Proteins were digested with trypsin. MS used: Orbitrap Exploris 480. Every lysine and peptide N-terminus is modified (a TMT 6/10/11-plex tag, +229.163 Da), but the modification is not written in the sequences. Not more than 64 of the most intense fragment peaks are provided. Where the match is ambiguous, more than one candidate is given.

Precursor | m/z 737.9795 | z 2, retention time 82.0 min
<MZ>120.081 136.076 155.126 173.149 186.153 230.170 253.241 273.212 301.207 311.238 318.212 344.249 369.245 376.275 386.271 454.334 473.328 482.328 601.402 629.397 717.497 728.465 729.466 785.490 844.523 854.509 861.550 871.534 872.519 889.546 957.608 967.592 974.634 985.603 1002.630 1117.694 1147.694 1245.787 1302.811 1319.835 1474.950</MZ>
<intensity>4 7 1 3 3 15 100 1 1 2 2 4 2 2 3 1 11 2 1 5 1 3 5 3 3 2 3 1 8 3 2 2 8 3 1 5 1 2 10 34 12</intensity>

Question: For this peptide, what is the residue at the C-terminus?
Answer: Lysine, written K.

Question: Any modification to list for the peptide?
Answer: None.

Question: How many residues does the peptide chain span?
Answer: 9 amino acid residues.

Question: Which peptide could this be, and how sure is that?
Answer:
1. RLFVGSIPK, probability 99%

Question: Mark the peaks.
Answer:
376.275: y1
473.328: y2
386.271: b1
889.546: b6
1002.630: b7
482.328: b2-NH3
629.397: b3-NH3
728.465: b4-NH3
785.490: b5-NH3
871.534: b6-H2O
872.519: b6-NH3
985.603: b7-NH3
861.550: a6
974.634: a7
729.466: prec-NH3(2+)
1474.950: prec
120.081: F immonium
230.170: tag ion

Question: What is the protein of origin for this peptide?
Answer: Heterogeneous nuclear ribonucleoprotein Q (SYNCRIP, O60506), residues 244 to 252 (not unique: other genes encoding it, 1).

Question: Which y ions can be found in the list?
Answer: y1 and y2.

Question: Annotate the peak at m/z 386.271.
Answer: The signal at m/z 386.271 corresponds to b1, namely the first residue (R), charge 1+.